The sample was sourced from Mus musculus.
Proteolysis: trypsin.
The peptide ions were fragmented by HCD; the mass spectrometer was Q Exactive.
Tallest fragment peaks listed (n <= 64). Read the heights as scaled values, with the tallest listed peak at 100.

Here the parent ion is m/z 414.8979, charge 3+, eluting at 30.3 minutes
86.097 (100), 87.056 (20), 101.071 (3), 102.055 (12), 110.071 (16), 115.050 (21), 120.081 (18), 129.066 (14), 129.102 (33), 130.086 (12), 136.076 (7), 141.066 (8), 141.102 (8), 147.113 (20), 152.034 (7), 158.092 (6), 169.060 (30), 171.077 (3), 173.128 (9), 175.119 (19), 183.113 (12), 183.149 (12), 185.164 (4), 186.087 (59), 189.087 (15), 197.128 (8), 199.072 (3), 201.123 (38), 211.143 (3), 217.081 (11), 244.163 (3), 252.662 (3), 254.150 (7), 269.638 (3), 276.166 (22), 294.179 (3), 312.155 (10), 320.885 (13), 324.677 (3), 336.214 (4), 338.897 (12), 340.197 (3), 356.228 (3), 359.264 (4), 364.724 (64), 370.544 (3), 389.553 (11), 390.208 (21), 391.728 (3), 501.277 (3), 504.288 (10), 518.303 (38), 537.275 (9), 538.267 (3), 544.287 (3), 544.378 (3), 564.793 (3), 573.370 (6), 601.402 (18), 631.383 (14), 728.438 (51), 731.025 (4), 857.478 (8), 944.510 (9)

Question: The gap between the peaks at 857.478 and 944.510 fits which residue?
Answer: For a gap of 87.032, the match is serine (S), with residue mass 87.032.

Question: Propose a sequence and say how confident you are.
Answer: {"GQISEPLK(gg)TR": 0.99}

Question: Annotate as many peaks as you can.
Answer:
175.119 → y1
276.166 → y2
518.303 → y3
631.383 → y4
728.438 → y5
364.724 → y5^2
857.478 → y6
944.510 → y7
186.087 → b2
501.277 → y3-17
169.060 → b2-17
158.092 → a2
173.128 → IS-28 internal
183.113 → IS-18 internal
183.149 → PL-28 internal
189.087 → SE-28 internal
199.072 → SE-18 internal
201.123 → IS internal
211.143 → PL internal
217.081 → SE internal
356.228 → LK(gg) internal
86.097 → imm(L/I)
101.071 → imm(Q)
102.055 → imm(E)

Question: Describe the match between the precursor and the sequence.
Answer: We calculate m/z 414.8982, so the error is -0.7 ppm.